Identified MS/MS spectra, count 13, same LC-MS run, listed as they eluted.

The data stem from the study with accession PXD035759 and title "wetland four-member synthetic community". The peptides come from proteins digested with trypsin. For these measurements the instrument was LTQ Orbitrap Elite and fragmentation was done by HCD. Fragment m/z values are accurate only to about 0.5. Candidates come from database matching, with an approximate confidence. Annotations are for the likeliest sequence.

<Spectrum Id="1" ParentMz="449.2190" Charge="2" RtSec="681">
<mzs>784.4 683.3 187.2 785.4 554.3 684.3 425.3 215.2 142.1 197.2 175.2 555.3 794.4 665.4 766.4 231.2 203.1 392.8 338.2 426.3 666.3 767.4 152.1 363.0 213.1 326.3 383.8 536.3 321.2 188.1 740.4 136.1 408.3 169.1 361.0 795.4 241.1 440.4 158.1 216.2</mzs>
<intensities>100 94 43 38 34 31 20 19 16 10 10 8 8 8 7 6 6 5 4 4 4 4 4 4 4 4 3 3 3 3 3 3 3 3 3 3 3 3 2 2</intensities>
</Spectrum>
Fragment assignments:
m/z 136.1: imm. Y
m/z 158.1: y1-NH3
m/z 175.2: y1
m/z 187.2: a2
m/z 197.2: b2-H2O
m/z 215.2: b2
m/z 321.2: y2-NH3
m/z 326.3: b3-H2O
m/z 338.2: y2
m/z 392.8: y6++
m/z 408.3: y3-NH3
m/z 425.3: y3
m/z 426.3: y3 13C
m/z 440.4: precursor-H2O++
m/z 536.3: y4-H2O
m/z 554.3: y4
m/z 555.3: y4 13C
m/z 665.4: y5-H2O
m/z 683.3: y5
m/z 684.3: y5 13C
m/z 766.4: y6-H2O
m/z 784.4: y6
m/z 785.4: y6 13C
Suggested sequence: ITEESYR, 99%
PTMs: none; Chemical formula: C38H60N10O15; Calculated mass: 896.4240 Da; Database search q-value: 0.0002; Order not fixed by the main ion series: none

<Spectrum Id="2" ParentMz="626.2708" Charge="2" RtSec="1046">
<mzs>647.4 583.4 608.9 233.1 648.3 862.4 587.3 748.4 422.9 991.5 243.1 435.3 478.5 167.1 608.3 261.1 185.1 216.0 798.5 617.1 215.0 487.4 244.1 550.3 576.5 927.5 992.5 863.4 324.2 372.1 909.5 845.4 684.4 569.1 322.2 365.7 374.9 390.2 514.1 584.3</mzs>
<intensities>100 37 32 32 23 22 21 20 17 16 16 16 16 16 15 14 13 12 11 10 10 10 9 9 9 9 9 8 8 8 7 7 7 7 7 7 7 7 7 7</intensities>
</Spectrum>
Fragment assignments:
m/z 233.1: a2
m/z 243.1: b2-H2O
m/z 261.1: b2
m/z 322.2: y2
m/z 324.2: y5++
m/z 365.7: y6-H2O++
m/z 372.1: b3-H2O
m/z 374.9: y6++
m/z 390.2: b3
m/z 422.9: y7-H2O++
m/z 435.3: y3
m/z 487.4: y8-H2O++
m/z 550.3: y4
m/z 587.3: b5-H2O
m/z 617.1: precursor-H2O++
m/z 647.4: y5
m/z 648.3: y5 13C
m/z 684.4: b6-H2O
m/z 748.4: y6
m/z 845.4: y7-NH3
m/z 862.4: y7
m/z 863.4: y7 13C
m/z 991.5: y8
m/z 992.5: y8 13C
Suggested sequence: EMENTPDLM[Oxidation]R, 99%
PTMs: oxidation on M9; Chemical formula: C49H82N14O20S2; Calculated mass: 1250.5271 Da; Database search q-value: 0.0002; Order not fixed by the main ion series: E1-M2, M9-R10

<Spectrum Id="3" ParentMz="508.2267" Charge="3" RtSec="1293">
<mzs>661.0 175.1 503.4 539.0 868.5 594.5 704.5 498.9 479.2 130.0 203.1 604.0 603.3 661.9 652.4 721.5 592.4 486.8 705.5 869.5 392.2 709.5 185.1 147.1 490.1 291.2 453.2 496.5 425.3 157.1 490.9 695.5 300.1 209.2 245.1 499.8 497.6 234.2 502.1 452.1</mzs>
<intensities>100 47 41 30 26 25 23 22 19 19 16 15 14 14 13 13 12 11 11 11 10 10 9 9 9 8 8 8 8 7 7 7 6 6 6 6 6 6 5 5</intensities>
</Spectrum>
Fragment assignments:
m/z 130.0: y1-NH3
m/z 147.1: y1
m/z 175.1: a2
m/z 185.1: b2-H2O
m/z 203.1: b2
m/z 234.2: y2
m/z 291.2: y3
m/z 300.1: b3-H2O
m/z 392.2: y4
m/z 479.2: y5
m/z 503.4: y9++
m/z 539.0: y10++
m/z 592.4: y6
m/z 594.5: y11-H2O++
m/z 603.3: y11++
m/z 661.0: y12++
m/z 695.5: y13-H2O++
m/z 704.5: y13++
m/z 721.5: y7
m/z 868.5: y8
m/z 869.5: y8 13C
Suggested sequence: DSDEAHFELSTGSK, 99%
PTMs: none; Chemical formula: C63H95N17O27; Calculated mass: 1521.6583 Da; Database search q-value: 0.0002; Order not fixed by the main ion series: none

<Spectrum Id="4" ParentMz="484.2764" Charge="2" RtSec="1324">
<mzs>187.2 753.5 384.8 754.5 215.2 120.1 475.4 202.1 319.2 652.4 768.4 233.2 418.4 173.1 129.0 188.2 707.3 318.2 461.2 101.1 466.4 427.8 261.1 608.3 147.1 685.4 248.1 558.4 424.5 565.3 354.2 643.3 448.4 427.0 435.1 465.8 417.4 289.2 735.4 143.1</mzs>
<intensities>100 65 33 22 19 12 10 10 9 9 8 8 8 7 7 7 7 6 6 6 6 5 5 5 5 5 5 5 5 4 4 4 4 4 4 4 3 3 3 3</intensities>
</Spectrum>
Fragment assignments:
m/z 120.1: imm. F
m/z 129.0: y1-H2O
m/z 147.1: y1
m/z 187.2: a2
m/z 215.2: b2
m/z 248.1: y2
m/z 319.2: y3
m/z 418.4: y4
m/z 475.4: precursor-H2O++
m/z 565.3: y5
m/z 652.4: y6
m/z 735.4: y7-H2O
m/z 753.5: y7
m/z 754.5: y7 13C
Suggested sequence: TITSFVATK, 99%
PTMs: none; Chemical formula: C44H74N10O14; Calculated mass: 966.5386 Da; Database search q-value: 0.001; Order not fixed by the main ion series: T1-I2

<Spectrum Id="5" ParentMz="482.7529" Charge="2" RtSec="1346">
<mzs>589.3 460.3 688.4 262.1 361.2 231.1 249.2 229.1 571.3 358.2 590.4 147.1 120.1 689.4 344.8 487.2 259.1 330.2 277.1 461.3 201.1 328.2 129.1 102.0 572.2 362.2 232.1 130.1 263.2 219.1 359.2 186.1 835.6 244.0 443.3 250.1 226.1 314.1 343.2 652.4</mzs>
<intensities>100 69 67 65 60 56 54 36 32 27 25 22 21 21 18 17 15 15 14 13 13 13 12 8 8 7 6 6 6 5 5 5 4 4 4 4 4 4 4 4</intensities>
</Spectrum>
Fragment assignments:
m/z 102.0: a1
m/z 120.1: imm. F
m/z 129.1: y1-H2O
m/z 147.1: y1
m/z 231.1: y4++
m/z 244.0: y2-H2O
m/z 249.2: a2
m/z 259.1: b2-H2O
m/z 262.1: y2
m/z 277.1: b2
m/z 343.2: y3-H2O
m/z 344.8: y6++
m/z 358.2: b3-H2O
m/z 361.2: y3
m/z 362.2: y3 13C
m/z 443.3: y4-NH3
m/z 460.3: y4
m/z 461.3: y4 13C
m/z 487.2: b4-H2O
m/z 589.3: y5
m/z 590.4: y5 13C
m/z 688.4: y6
m/z 689.4: y6 13C
m/z 835.6: y7
Suggested sequence: EFVEVVDK, 99%
PTMs: none; Chemical formula: C44H69N9O15; Calculated mass: 963.4913 Da; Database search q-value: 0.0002; Order not fixed by the main ion series: none

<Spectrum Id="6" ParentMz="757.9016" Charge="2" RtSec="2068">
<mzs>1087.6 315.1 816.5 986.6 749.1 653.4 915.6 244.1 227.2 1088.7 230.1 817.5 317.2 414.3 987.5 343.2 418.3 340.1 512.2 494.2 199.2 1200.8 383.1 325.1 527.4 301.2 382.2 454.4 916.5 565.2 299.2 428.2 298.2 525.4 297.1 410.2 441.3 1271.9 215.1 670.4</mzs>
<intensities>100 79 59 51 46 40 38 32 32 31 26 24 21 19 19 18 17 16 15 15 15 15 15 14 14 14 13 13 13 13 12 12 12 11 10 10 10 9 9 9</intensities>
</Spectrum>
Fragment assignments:
m/z 227.2: b2-NH3
m/z 244.1: b2
m/z 297.1: b3-H2O
m/z 298.2: b3-NH3
m/z 299.2: y3-H2O
m/z 315.1: b3
m/z 317.2: y3
m/z 410.2: b4-H2O
m/z 428.2: b4
m/z 454.4: y4
m/z 512.2: b5-NH3
m/z 525.4: y5
m/z 653.4: y7
m/z 749.1: precursor-H2O++
m/z 816.5: y8
m/z 817.5: y8 13C
m/z 915.6: y9
m/z 916.5: y9 13C
m/z 986.6: y10
m/z 987.5: y10 13C
m/z 1087.6: y11
m/z 1088.7: y11 13C
m/z 1200.8: y12
m/z 1271.9: y13
Suggested sequence: QDAITAVYGAAHGIK, 99%
PTMs: none; Chemical formula: C67H107N19O21; Calculated mass: 1513.7889 Da; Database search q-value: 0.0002; Order not fixed by the main ion series: Q1-D2, G9-A10, G13-K15

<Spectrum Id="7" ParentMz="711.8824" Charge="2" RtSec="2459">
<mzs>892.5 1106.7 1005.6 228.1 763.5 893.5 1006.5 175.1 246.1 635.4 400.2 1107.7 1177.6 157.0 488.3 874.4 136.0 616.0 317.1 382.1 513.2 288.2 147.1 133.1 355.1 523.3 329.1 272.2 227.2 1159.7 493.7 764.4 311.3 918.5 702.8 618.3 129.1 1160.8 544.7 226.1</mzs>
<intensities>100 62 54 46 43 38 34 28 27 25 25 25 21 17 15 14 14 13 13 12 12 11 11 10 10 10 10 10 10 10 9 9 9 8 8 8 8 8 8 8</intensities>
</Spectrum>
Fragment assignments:
m/z 147.1: a2
m/z 157.0: b2-H2O
m/z 175.1: y1 or b2
m/z 228.1: b3-H2O
m/z 246.1: b3
m/z 288.2: y2
m/z 317.1: b4
m/z 400.2: b5-H2O
m/z 488.3: y4
m/z 513.2: b6-H2O
m/z 544.7: y9-H2O++
m/z 616.0: y11-H2O++
m/z 635.4: y5
m/z 702.8: precursor-H2O++
m/z 763.5: y6
m/z 764.4: y6 13C
m/z 874.4: y7-H2O
m/z 892.5: y7
m/z 893.5: y7 13C
m/z 918.5: b9-NH3
m/z 1005.6: y8
m/z 1006.5: y8 13C
m/z 1106.7: y9
m/z 1107.7: y9 13C
m/z 1159.7: y10-H2O
m/z 1177.6: y10
Suggested sequence: SSAATIEQFTVLR, 99%
PTMs: none; Chemical formula: C62H103N17O21; Calculated mass: 1421.7514 Da; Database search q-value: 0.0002; Order not fixed by the main ion series: S1-A3, T10-V11, L12-R13

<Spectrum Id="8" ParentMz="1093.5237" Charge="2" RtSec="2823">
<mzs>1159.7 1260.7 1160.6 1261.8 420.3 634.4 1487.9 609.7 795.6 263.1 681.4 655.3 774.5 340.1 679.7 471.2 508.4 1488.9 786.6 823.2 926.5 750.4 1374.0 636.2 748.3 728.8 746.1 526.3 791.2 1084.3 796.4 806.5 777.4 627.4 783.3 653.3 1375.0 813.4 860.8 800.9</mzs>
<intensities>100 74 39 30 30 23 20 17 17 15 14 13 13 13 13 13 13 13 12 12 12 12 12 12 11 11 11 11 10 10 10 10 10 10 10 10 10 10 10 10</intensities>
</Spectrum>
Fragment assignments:
m/z 263.1: b2
m/z 420.3: y3
m/z 634.4: y5
m/z 681.4: b6-H2O
m/z 813.4: b7
m/z 926.5: b8
m/z 1159.7: y10
m/z 1160.6: y10 13C
m/z 1260.7: y11
m/z 1261.8: y11 13C
m/z 1487.9: y13
m/z 1488.9: y13 13C
Suggested sequence: FDADSYNITPNQSVTISWK, 90%
PTMs: none; Chemical formula: C98H144N24O33; Calculated mass: 2185.0328 Da; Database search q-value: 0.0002; Order not fixed by the main ion series: F1-D2, A3-Y6, P10-V14, T15-I16, S17-K19

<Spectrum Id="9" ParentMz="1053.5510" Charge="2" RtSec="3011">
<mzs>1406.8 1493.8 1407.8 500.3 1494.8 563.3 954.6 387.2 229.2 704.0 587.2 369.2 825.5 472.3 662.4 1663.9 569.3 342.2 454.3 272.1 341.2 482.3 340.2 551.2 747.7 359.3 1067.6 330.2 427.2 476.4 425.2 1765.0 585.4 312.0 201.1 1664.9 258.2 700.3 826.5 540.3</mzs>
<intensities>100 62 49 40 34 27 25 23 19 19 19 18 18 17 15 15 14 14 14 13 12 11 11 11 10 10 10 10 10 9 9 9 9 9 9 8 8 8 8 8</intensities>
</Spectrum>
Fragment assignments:
m/z 201.1: a2
m/z 229.2: b2
m/z 258.2: y2-H2O
m/z 342.2: b3
m/z 425.2: b4-H2O
m/z 472.3: a5
m/z 476.4: y4
m/z 482.3: b5-H2O
m/z 500.3: b5
m/z 563.3: y5
m/z 585.4: a6
m/z 662.4: y6
m/z 700.3: b7
m/z 704.0: y12++
m/z 747.7: y13++
m/z 825.5: y7
m/z 826.5: y7 13C
m/z 954.6: y8
m/z 1067.6: y9
m/z 1406.8: y12
m/z 1407.8: y12 13C
m/z 1493.8: y13
m/z 1494.8: y13 13C
m/z 1663.9: y15
m/z 1664.9: y15 13C
m/z 1765.0: y16
Suggested sequence: IDITGLSPNQIEYVSSLEK, 99%
PTMs: none; Chemical formula: C93H152N22O33; Calculated mass: 2105.0892 Da; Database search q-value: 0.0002; Order not fixed by the main ion series: I1-D2, P8-Q10, S16-K19

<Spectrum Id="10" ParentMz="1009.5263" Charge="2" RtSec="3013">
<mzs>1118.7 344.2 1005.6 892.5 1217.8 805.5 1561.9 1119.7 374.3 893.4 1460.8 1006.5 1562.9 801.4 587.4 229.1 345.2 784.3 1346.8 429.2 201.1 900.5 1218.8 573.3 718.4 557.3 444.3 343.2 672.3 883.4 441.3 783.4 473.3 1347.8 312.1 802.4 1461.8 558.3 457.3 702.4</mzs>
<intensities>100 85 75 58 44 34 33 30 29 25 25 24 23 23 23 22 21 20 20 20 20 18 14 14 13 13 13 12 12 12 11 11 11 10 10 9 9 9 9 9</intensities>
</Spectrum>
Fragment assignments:
m/z 201.1: a2
m/z 229.1: b2
m/z 344.2: b3
m/z 374.3: y3
m/z 429.2: a4
m/z 457.3: b4
m/z 473.3: y4
m/z 558.3: b5
m/z 587.4: y5
m/z 672.3: b6
m/z 718.4: y6
m/z 783.4: b7-H2O
m/z 784.3: b7-NH3
m/z 801.4: b7
m/z 802.4: b7 13C
m/z 805.5: y7
m/z 883.4: b8-NH3
m/z 892.5: y8
m/z 893.4: y8 13C
m/z 900.5: b8
m/z 1005.6: y9
m/z 1006.5: y9 13C
m/z 1118.7: y10
m/z 1119.7: y10 13C
m/z 1217.8: y11
m/z 1218.8: y11 13C
m/z 1346.8: y12
m/z 1347.8: y12 13C
m/z 1460.8: y13
m/z 1461.8: y13 13C
m/z 1561.9: y14
m/z 1562.9: y14 13C
Suggested sequence: VEDITNEVILSSMNVNIK, 99%
PTMs: none; Chemical formula: C86H148N22O31S; Calculated mass: 2017.0402 Da; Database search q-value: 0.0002; Order not fixed by the main ion series: V1-E2, N16-K18

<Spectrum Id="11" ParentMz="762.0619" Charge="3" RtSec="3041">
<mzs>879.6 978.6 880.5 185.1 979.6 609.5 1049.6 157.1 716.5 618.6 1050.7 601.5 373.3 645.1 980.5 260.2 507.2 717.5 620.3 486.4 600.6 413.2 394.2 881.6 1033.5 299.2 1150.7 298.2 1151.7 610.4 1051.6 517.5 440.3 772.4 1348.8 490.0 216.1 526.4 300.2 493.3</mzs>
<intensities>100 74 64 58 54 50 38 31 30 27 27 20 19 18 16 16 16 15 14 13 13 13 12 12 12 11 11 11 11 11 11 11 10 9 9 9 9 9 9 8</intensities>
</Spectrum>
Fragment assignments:
m/z 157.1: a2
m/z 185.1: b2
m/z 260.2: y2
m/z 298.2: b3
m/z 373.3: y3
m/z 413.2: b4
m/z 440.3: y7++
m/z 486.4: y4
m/z 490.0: y8++
m/z 601.5: y5
m/z 609.5: b12-H2O++
m/z 618.6: b12++
m/z 645.1: b13-H2O++
m/z 716.5: y6
m/z 717.5: y6 13C
m/z 772.4: b8
m/z 879.6: y7
m/z 880.5: y7 13C
m/z 978.6: y8
m/z 979.6: y8 13C
m/z 1049.6: y9
m/z 1150.7: y10
m/z 1348.8: y12-NH3
Suggested sequence: IALDTGNSFTNTAVYDDIIIK, 99%
PTMs: none; Chemical formula: C102H162N24O35; Calculated mass: 2283.1634 Da; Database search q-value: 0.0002; Order not fixed by the main ion series: I1-A2, T5-S8, F9-N11, I20-K21

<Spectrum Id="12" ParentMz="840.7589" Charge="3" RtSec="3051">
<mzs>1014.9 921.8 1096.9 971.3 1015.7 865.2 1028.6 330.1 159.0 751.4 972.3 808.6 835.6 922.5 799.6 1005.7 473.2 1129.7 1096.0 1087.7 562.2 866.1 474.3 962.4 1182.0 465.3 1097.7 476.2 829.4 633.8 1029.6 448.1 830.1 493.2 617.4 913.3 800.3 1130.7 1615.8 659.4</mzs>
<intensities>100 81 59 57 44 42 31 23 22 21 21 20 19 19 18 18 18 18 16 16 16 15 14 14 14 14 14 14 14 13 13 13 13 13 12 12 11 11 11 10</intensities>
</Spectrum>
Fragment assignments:
m/z 159.0: b2
m/z 330.1: b4
m/z 465.3: a5
m/z 476.2: b5-NH3
m/z 493.2: b5
m/z 562.2: b6-H2O
m/z 633.8: y11++
m/z 751.4: y13++
m/z 799.6: y14-H2O++ or y7-NH3
m/z 808.6: y14++
m/z 865.2: y15++
m/z 921.8: y16++
m/z 971.3: y17++
m/z 1005.7: y18-H2O++
m/z 1014.9: y18++
m/z 1028.6: y9
m/z 1029.6: y9 13C
m/z 1096.0: y19++
m/z 1129.7: y10
m/z 1130.7: y10 13C
m/z 1182.0: y21++
m/z 1615.8: y14
Suggested sequence: TGGNYSVLIDYAHTPDSLEQVLK, 99%
PTMs: none; Chemical formula: C112H174N28O38; Calculated mass: 2519.2544 Da; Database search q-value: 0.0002; Order not fixed by the main ion series: T1-G2, G3-N4, Y11-A12, P15-K23

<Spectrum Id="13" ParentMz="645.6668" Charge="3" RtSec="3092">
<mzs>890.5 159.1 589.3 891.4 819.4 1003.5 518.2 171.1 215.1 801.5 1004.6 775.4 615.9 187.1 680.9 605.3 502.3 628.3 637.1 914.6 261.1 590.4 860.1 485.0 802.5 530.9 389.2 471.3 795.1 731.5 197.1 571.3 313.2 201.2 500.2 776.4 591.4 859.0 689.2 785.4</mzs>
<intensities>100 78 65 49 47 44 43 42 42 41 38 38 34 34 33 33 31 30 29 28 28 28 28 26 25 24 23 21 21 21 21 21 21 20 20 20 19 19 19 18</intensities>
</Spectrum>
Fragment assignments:
m/z 159.1: imm. W
m/z 261.1: y2
m/z 313.2: b3
m/z 389.2: y3
m/z 500.2: y4-H2O
m/z 502.3: y8++
m/z 518.2: y4
m/z 571.3: y5-H2O
m/z 589.3: y5
m/z 590.4: y5 13C
m/z 605.3: b5
m/z 775.4: y6
m/z 776.4: y6 13C
m/z 819.4: b7
m/z 890.5: y7
m/z 891.4: y7 13C
m/z 1003.5: y8
Suggested sequence: LAQYEITLLDWAEQNK, 99%
PTMs: none; Chemical formula: C88H135N21O28; Calculated mass: 1933.9785 Da; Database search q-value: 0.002; Order not fixed by the main ion series: L1-Q3, Y4-E5, I6-T7, N15-K16